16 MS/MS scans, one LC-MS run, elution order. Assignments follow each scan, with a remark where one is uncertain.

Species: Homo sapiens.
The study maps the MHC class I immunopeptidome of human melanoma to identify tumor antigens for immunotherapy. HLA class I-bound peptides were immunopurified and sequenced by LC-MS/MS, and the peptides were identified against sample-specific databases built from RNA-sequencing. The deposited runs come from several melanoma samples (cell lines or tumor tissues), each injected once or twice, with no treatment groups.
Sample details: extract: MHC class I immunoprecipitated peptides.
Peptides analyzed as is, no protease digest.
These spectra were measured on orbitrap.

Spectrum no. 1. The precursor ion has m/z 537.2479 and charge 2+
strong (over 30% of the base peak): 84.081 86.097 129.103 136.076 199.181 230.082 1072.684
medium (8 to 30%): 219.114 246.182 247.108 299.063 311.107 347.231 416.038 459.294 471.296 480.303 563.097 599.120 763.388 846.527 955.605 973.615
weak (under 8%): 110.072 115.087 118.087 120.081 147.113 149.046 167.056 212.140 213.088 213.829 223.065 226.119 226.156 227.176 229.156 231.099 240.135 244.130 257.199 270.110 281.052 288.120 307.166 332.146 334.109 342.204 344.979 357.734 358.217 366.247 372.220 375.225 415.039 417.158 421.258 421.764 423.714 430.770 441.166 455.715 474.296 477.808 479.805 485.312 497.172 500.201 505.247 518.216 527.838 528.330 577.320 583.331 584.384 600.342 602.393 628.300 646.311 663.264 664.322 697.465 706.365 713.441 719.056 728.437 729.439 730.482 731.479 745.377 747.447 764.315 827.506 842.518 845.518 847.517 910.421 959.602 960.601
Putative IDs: {"YM[Oxidation]GETETKV": "99%"}
Assignments: 136.076 (imm(Y)); 84.081 (imm(K-NH3)); 763.388 (y7); 246.182 (y2); 247.108 (b2-CH4SO); 311.107 (b2); 347.231 (y3); 577.320 (y5); 455.715 (y8 2+); 910.421 (y8); 745.377 (y7-H2O); 505.247 (parent-CH4SO 2+); 118.087 (y1); 663.264 (b6-CH4SO); 764.315 (b7-CH4SO); 229.156 (y2-NH3); 423.714 (y8-CH4SO 2+); 706.365 (y6); 497.172 (b4)
Looks chimeric with: ILDKKVEKV (2+), giving 227.176 (b2); 342.204 (b3); 375.225 (y3); 474.296 (y4); 602.393 (y5); 697.465 (b6); 730.482 (y6)

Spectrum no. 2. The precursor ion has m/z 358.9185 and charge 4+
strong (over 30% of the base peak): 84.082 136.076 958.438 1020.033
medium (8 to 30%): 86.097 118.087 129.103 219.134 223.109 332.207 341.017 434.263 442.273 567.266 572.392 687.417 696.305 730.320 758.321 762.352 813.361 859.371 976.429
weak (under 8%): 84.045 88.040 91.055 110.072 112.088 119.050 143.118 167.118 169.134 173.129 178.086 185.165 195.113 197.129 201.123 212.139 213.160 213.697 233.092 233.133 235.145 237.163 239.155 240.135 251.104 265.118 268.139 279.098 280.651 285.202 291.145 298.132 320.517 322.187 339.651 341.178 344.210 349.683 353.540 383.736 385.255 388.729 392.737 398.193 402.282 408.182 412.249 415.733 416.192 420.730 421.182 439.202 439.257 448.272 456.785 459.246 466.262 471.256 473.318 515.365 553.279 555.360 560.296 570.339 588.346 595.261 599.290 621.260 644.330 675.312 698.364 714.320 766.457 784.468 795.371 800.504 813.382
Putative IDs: {"SYYEKSDTHRF": "99%"}
Assignments: 136.076 (imm(Y)); 84.082 (imm(K-NH3)); 223.109 (a2); 762.352 (y6); 110.072 (imm(H)); 459.246 (y3); 251.104 (b2); 560.296 (y4); 280.651 (y4 2+); 322.187 (y2); 233.092 (b2-H2O); 88.040 (imm(D)); 675.312 (y5); 112.088 (imm(R-NH3)); 84.045 (imm(E-H2O))
Looks chimeric with: KM[Oxidation]LDGLRKV (3+), giving 118.087 (y1); 402.282 (y3); 515.365 (y4); 572.392 (y5); 687.417 (y6); 800.504 (y7)

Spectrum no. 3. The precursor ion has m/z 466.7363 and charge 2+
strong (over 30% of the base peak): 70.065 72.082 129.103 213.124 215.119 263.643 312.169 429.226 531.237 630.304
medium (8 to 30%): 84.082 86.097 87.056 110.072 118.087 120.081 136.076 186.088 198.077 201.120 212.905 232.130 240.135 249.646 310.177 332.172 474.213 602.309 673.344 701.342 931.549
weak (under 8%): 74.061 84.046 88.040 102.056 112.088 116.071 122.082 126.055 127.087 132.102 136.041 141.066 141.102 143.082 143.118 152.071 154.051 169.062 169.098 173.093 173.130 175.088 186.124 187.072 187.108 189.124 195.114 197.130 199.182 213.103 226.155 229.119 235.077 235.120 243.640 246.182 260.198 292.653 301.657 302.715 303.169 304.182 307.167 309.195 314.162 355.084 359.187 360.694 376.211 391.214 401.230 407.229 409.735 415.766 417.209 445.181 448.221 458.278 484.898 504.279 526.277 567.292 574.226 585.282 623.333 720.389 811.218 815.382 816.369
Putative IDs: {"RMADGVANV": "98%"}
Assignments: 72.082 (imm(V)); 630.304 (b6); 531.237 (b5); 602.309 (a6); 701.342 (b7); 474.213 (b4); 87.056 (imm(N)); 118.087 (y1); 673.344 (a7); 232.130 (y2); 815.382 (b8); 88.040 (imm(D)); 303.169 (y3); 112.088 (imm(R-NH3)); 359.187 (b3)

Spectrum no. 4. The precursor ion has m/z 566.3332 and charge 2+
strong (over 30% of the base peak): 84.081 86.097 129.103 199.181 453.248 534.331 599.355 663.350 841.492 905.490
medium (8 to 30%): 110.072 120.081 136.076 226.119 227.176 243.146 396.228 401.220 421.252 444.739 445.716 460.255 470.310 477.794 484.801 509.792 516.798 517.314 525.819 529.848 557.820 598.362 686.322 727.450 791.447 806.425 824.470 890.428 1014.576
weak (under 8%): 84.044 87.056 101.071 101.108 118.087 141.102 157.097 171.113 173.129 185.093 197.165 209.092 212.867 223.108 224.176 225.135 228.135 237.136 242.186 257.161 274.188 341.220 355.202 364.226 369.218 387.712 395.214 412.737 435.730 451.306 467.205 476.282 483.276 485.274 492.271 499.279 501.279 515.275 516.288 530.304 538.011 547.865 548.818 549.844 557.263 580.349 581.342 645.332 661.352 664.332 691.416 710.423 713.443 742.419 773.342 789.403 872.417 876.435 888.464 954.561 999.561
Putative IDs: {"LLNKEIM[Oxidation]RV": "99%"}
Assignments: 534.331 (parent-CH4SO 2+); 199.181 (a2); 86.097 (imm(L/I)); 841.492 (y7-CH4SO); 84.081 (imm(K-NH3)); 663.350 (y5); 905.490 (y7); 453.248 (y7 2+); 599.355 (y5-CH4SO); 227.176 (b2); 509.792 (y8 2+); 791.447 (y6); 727.450 (y6-CH4SO); 421.252 (y7-CH4SO 2+); 470.310 (y4-CH4SO); 477.794 (y8-CH4SO 2+); 557.820 (parent-NH3 2+); 396.228 (y6 2+); 1014.576 (b8); 444.739 (y7-NH3 2+); 598.362 (b5); 364.226 (y6-CH4SO 2+); 341.220 (b3); 888.464 (y7-NH3); 84.044 (imm(E-H2O)); 87.056 (imm(N)); 274.188 (y2); 485.274 (internal-LNKE); 387.712 (y6-NH3 2+); 257.161 (y2-NH3); 499.279 (b8-NH3 2+); 501.279 (y8-NH3 2+); 580.349 (b5-H2O); 101.108 (imm(K)); 118.087 (y1); 451.306 (b4-H2O)

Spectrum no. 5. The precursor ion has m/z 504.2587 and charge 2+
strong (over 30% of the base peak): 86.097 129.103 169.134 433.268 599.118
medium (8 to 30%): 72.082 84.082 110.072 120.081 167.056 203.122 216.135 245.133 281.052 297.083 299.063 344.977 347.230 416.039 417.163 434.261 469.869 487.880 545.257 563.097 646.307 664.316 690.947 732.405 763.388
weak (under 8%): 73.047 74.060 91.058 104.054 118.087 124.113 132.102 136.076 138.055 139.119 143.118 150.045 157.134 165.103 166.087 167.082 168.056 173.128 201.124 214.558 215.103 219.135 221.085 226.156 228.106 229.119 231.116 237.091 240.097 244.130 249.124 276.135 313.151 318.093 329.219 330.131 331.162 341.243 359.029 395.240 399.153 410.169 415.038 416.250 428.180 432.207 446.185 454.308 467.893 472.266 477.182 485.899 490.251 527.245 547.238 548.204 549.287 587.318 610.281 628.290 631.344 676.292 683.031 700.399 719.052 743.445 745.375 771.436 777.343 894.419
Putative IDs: {"IMVDDSKTV": "99%"}
Assignments: 86.097 (imm(L/I)); 245.133 (b2); 84.082 (imm(K-NH3)); 72.082 (imm(V)); 763.388 (y7); 646.307 (y6-H2O); 664.316 (y6); 417.163 (internal-VDDS); 434.261 (y4); 347.230 (y3); 104.054 (imm(M)); 219.135 (y2); 549.287 (y5); 330.131 (internal-VDD); 331.162 (internal-DSK); 894.419 (y8); 313.151 (internal-DSK-H2O); 201.124 (y2-H2O); 745.375 (y7-H2O); 74.060 (imm(T)); 318.093 (internal-DDS); 118.087 (y1); 329.219 (y3-H2O); 416.250 (y4-H2O)

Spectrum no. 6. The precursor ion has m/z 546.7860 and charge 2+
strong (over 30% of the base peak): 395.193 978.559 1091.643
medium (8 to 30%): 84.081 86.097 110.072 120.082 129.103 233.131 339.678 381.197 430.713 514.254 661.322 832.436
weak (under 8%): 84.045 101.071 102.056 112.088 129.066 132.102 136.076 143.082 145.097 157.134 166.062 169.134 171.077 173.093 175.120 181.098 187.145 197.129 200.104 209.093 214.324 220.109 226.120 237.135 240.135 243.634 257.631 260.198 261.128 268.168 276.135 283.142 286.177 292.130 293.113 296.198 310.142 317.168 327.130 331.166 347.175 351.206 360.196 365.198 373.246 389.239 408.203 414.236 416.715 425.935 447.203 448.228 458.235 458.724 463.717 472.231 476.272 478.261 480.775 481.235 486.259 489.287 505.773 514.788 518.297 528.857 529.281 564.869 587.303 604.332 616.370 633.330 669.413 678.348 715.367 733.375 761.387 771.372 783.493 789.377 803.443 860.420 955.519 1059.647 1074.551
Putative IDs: {"M[Oxidation]LVEQSEKL": "90%"}
Assignments: 233.131 (a2); 84.081 (imm(K-NH3)); 832.436 (y7); 86.097 (imm(L/I)); 472.231 (b8-H2O 2+); 101.071 (imm(Q)); 733.375 (y6); 514.788 (parent-CH4SO 2+); 261.128 (b2); 360.196 (b3); 84.045 (imm(E-H2O)); 132.102 (y1); 260.198 (y2); 476.272 (y4); 715.367 (y6-H2O); 102.056 (imm(E)); 296.198 (b3-CH4SO); 197.129 (b2-CH4SO); 481.235 (b8 2+); 587.303 (y5-NH3); 604.332 (y5); 389.239 (y3)

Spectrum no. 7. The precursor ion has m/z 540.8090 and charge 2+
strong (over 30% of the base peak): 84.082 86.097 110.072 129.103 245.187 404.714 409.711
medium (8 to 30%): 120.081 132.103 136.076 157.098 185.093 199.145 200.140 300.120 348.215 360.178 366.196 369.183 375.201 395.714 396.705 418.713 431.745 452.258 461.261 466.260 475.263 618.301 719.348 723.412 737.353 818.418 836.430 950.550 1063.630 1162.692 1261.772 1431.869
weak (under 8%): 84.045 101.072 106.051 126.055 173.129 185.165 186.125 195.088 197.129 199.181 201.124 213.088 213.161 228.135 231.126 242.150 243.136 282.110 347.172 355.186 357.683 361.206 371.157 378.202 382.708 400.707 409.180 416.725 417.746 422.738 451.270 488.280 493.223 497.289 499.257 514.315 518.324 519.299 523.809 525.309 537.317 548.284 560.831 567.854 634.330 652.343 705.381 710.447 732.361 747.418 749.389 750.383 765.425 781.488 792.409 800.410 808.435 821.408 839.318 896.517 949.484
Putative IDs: {"SPDAKHTVIL": "99%"}
Assignments: 86.097 (imm(L/I)); 110.072 (imm(H)); 84.082 (imm(K-NH3)); 245.187 (y2); 409.711 (b8-H2O 2+); 418.713 (b8 2+); 836.430 (b8); 369.183 (b7 2+); 157.098 (a2); 818.418 (b8-H2O); 185.093 (b2); 618.301 (b6-H2O); 360.178 (b7-H2O 2+); 132.103 (y1); 737.353 (b7); 475.263 (b9 2+); 466.260 (b9-H2O 2+); 300.120 (b3); 200.140 (internal-AK); 719.348 (b7-H2O); 497.289 (y9 2+); 185.165 (internal-VI-CO); 213.161 (internal-VI); 201.124 (internal-TV); 173.129 (internal-TV-CO); 371.157 (b4); 213.088 (internal-PD); 896.517 (y8); 808.435 (a8); 282.110 (b3-H2O); 451.270 (internal-HTVI); 499.257 (b5); 488.280 (y9-H2O 2+); 710.447 (y6); 781.488 (y7)

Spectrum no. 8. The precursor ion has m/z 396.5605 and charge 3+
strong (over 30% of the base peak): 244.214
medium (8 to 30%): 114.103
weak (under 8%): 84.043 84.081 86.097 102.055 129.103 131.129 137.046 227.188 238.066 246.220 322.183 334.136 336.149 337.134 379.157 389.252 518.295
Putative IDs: {"KLLEGEETRL": "60%"}
Assignments: 86.097 (imm(L/I)); 84.081 (imm(K-NH3)); 102.055 (imm(E)); 84.043 (imm(E-H2O)); 389.252 (y3); 518.295 (y4)

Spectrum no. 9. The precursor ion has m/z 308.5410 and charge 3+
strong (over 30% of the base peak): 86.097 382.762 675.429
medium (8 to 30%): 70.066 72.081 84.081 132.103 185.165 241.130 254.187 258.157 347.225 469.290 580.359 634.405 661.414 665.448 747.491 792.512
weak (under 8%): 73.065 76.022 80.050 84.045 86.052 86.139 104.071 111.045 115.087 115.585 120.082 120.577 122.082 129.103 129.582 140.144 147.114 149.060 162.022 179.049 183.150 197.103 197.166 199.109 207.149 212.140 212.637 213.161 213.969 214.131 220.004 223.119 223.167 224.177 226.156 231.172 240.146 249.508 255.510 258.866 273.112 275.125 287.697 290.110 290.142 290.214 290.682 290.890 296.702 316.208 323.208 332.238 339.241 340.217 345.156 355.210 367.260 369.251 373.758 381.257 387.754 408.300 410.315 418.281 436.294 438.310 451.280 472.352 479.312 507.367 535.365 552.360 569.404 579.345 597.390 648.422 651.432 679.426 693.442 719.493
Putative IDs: {"TRPPKLVL": "99%"}
Assignments: 86.097 (imm(L/I)); 675.429 (b6-H2O); 132.103 (y1); 241.130 (b2-NH3); 70.066 (imm(P)); 72.081 (imm(V)); 665.448 (a6); 580.359 (b5); 258.157 (b2); 347.225 (b6 2+); 792.512 (b7); 84.081 (imm(K-NH3)); 323.208 (internal-PPK); 355.210 (b3); 535.365 (internal-PPKLV); 226.156 (internal-PK); 693.442 (b6); 213.161 (y2-H2O); 569.404 (y5); 339.241 (internal-PKL); 436.294 (internal-PPKL); 552.360 (a5); 231.172 (y2); 290.682 (b5 2+); 240.146 (b2-H2O); 438.310 (internal-PKLV); 472.352 (y4); 479.312 (internal-RPPK); 129.582 (b2 2+); 387.754 (b7-H2O 2+); 120.577 (b2-H2O 2+)

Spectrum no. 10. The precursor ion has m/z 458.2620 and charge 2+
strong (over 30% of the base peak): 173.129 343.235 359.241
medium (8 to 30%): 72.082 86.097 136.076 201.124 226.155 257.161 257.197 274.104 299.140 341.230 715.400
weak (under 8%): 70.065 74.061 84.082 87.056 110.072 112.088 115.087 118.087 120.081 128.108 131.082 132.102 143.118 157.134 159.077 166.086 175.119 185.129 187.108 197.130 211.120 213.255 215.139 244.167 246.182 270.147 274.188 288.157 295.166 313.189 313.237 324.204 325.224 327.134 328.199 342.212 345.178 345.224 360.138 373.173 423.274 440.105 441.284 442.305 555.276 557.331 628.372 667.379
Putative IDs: {"SLSADVPKV": "99%"}
Assignments: 173.129 (a2); 343.235 (y3); 226.155 (internal-PK); 86.097 (imm(L/I)); 201.124 (b2); 715.400 (y7); 274.104 (internal-SAD); 72.082 (imm(V)); 70.065 (imm(P)); 442.305 (y4); 246.182 (y2); 557.331 (y5); 84.082 (imm(K-NH3)); 131.082 (internal-SA-CO); 628.372 (y6); 159.077 (internal-SA); 270.147 (b3-H2O); 325.224 (y3-H2O); 288.157 (b3); 373.173 (internal-SADV); 118.087 (y1); 197.130 (internal-VP); 555.276 (b6-H2O)

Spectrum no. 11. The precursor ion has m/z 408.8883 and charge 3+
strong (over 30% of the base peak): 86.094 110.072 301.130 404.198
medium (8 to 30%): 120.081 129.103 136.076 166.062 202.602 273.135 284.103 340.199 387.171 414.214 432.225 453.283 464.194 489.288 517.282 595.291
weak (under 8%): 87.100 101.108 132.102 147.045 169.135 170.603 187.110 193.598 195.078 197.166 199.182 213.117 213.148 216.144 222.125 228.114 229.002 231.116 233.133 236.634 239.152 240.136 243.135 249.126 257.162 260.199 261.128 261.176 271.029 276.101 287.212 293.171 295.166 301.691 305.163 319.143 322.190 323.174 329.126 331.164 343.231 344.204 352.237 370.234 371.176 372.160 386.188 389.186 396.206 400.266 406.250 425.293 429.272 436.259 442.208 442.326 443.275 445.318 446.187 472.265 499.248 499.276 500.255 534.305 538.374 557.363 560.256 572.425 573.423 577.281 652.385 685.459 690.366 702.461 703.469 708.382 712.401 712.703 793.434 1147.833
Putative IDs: {"KMEKLYLHY": "99%"}
Assignments: 301.130 (y2-H2O); 110.072 (imm(H)); 517.282 (b4); 136.076 (imm(Y)); 595.291 (y4); 432.225 (y3); 489.288 (a4); 414.214 (y3-H2O); 500.255 (b4-NH3); 389.186 (b3); 577.281 (y4-H2O); 708.382 (y5); 371.176 (b3-H2O); 101.108 (a1); 793.434 (b6); 499.276 (b4-H2O); 319.143 (y2); 372.160 (b3-NH3)

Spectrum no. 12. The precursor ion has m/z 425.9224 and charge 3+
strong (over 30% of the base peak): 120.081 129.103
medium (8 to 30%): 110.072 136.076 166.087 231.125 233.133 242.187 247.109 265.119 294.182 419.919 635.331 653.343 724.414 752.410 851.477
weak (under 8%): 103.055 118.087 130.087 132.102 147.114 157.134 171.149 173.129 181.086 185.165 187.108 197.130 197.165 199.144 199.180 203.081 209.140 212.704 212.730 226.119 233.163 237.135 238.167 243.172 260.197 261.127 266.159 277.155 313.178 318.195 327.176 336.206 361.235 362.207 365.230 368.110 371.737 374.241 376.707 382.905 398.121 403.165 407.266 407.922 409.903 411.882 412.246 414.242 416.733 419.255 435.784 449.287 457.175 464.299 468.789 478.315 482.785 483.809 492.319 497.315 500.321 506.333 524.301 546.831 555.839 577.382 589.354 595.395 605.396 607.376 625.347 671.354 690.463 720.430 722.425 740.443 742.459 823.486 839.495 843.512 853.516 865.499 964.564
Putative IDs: {"EYLKHVVLKF": "99%"}
Assignments: 120.081 (imm(F)); 166.087 (y1); 136.076 (imm(Y)); 294.182 (y2); 242.187 (internal-LK); 110.072 (imm(H)); 265.119 (a2); 653.343 (b5-H2O); 419.919 (parent-H2O 3+); 752.410 (b6-H2O); 851.477 (b7-H2O); 555.839 (b9 2+); 407.266 (y3); 506.333 (y4); 237.135 (internal-HV); 336.206 (internal-HVV); 964.564 (b8-H2O); 371.737 (y6 2+); 327.176 (b5-H2O 2+); 171.149 (internal-VV-CO); 449.287 (internal-HVVL); 277.155 (y2-NH3); 492.319 (y8 2+); 605.396 (y5); 435.784 (y7 2+); 464.299 (internal-KHVV); 742.459 (y6); 209.140 (internal-HV-CO); 199.144 (internal-VV); 478.315 (internal-LKHV); 546.831 (b9-H2O 2+); 382.905 (y9 3+); 376.707 (b6-H2O 2+); 671.354 (b5); 483.809 (y8-NH3 2+); 365.230 (internal-KHV); 482.785 (b8-H2O 2+)

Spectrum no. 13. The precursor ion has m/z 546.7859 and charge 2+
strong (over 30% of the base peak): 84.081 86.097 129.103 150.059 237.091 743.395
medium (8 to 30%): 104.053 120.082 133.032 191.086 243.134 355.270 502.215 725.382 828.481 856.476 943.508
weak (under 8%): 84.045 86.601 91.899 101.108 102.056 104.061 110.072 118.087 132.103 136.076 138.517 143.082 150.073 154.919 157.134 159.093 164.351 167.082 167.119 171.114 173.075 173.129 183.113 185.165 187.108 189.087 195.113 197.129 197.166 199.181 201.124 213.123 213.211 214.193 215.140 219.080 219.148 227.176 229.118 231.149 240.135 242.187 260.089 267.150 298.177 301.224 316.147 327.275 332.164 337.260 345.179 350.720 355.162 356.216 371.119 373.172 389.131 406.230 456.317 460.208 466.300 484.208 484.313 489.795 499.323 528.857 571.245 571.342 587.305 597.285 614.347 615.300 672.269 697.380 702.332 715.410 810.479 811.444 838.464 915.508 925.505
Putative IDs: {"KLLESGDLSM": "99%"}
Assignments: 150.059 (y1); 743.395 (b7); 86.097 (imm(L/I)); 237.091 (y2); 84.081 (imm(K-NH3)); 104.053 (imm(M)); 856.476 (b8); 828.481 (a8); 943.508 (b9); 355.270 (b3); 725.382 (b7-H2O); 243.134 (internal-LE); 373.172 (internal-SGDL); 201.124 (internal-LS); 484.313 (b4); 838.464 (b8-H2O); 260.089 (internal-SGD); 925.505 (b9-H2O); 219.080 (y2-H2O); 337.260 (b3-H2O); 215.140 (internal-LE-CO); 102.056 (imm(E)); 173.129 (internal-LS-CO); 571.342 (b5); 389.131 (internal-ESGD); 199.181 (internal-LL-CO); 456.317 (a4); 466.300 (b4-H2O); 214.193 (a2); 227.176 (internal-LL); 84.045 (imm(E-H2O)); 101.108 (a1); 242.187 (b2); 229.118 (internal-DL); 356.216 (internal-LLE); 332.164 (y3-H2O); 327.275 (a3); 183.113 (internal-LS-H2O)

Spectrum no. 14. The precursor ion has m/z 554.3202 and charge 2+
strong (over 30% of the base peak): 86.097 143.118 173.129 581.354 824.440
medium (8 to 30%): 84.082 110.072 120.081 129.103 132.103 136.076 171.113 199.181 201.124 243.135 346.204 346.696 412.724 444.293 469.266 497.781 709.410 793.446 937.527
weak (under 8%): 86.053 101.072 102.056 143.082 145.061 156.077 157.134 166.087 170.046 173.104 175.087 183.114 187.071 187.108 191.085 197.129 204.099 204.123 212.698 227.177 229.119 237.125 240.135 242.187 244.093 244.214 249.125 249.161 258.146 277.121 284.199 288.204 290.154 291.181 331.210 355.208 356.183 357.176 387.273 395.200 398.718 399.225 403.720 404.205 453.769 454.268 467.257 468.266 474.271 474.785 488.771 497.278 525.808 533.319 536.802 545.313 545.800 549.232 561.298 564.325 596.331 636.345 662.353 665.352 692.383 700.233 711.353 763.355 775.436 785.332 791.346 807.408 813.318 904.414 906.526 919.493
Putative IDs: {"GLLDQHGVRL": "99%"}
Assignments: 86.097 (imm(L/I)); 824.440 (y7); 143.118 (a2); 581.354 (y5); 444.293 (y4); 709.410 (y6); 412.724 (y7 2+); 469.266 (y8 2+); 937.527 (y8); 171.113 (b2); 201.124 (internal-LD-CO); 346.696 (y6-NH3 2+); 110.072 (imm(H)); 199.181 (internal-LL-CO); 132.103 (y1); 692.383 (y6-NH3); 291.181 (y5 2+); 488.771 (b9 2+); 288.204 (y2); 284.199 (b3); 525.808 (y9 2+); 229.119 (internal-LD); 355.208 (y6 2+); 399.225 (b4); 403.720 (y7-H2O 2+); 101.072 (imm(Q)); 227.177 (internal-LL); 807.408 (y7-NH3); 545.313 (parent-H2O 2+); 545.800 (parent-NH3 2+); 564.325 (y5-NH3); 387.273 (y3); 357.176 (internal-LDQ); 244.093 (internal-DQ)

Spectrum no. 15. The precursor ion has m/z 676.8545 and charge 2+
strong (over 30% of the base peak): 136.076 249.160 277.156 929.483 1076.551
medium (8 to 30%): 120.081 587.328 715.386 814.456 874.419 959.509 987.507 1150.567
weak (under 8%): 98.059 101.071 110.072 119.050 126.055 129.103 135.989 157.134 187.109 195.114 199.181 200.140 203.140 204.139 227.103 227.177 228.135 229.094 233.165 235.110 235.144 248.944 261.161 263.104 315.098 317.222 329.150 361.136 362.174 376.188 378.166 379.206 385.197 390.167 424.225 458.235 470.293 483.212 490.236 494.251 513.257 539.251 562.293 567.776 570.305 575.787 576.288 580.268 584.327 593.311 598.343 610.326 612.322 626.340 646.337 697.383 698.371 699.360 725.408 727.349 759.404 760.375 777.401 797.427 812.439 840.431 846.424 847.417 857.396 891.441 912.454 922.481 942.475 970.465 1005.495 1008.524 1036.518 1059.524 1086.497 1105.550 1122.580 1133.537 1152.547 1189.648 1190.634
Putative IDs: {"YLFDVQRNNIA": "99%"}
Assignments: 249.160 (a2); 136.076 (imm(Y)); 1076.551 (y9); 277.156 (b2); 929.483 (y8); 814.456 (y7); 1150.567 (b9); 120.081 (imm(F)); 715.386 (y6); 587.328 (y5); 1059.524 (y9-NH3); 1036.518 (b8); 263.104 (internal-FD); 539.251 (b4); 912.454 (y8-NH3); 1133.537 (b9-NH3); 203.140 (y2); 513.257 (internal-QRNN); 1122.580 (a9); 376.188 (internal-LFD); 922.481 (b7); 233.165 (internal-LF-CO); 228.135 (internal-VQ); 229.094 (internal-NN); 200.140 (internal-VQ-CO); 424.225 (b3); 797.427 (y7-NH3); 362.174 (internal-FDV); 575.787 (b9 2+); 261.161 (internal-LF); 235.110 (internal-FD-CO); 570.305 (y5-NH3); 1008.524 (a8); 101.071 (imm(Q)); 385.197 (internal-RNN)

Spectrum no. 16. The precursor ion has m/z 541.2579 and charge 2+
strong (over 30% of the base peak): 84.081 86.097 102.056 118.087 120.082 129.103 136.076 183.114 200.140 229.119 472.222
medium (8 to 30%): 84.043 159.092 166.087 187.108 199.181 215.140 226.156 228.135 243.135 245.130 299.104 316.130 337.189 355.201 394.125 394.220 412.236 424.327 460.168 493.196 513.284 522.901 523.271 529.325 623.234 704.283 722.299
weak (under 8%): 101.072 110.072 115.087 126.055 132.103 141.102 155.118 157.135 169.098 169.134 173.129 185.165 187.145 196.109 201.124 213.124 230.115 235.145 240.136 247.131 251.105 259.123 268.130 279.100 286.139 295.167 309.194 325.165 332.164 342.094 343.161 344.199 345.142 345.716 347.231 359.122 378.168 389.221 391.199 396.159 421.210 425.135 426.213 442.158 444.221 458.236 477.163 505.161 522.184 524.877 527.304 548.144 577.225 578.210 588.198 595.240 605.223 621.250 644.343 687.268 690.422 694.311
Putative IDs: {"TQDDYVLEV": "99%"}
Assignments: 86.097 (imm(L/I)); 229.119 (y2-H2O); 136.076 (imm(Y)); 118.087 (y1); 102.056 (imm(E)); 394.125 (internal-DDY); 460.168 (b4); 623.234 (b5); 722.299 (b6); 493.196 (internal-DDYV); 345.142 (b3); 605.223 (b5-H2O); 595.240 (a5); 359.122 (internal-QDD); 694.311 (a6); 378.168 (internal-DYV); 442.158 (b4-H2O); 247.131 (y2); 230.115 (b2); 101.072 (imm(Q)); 522.184 (internal-QDDY)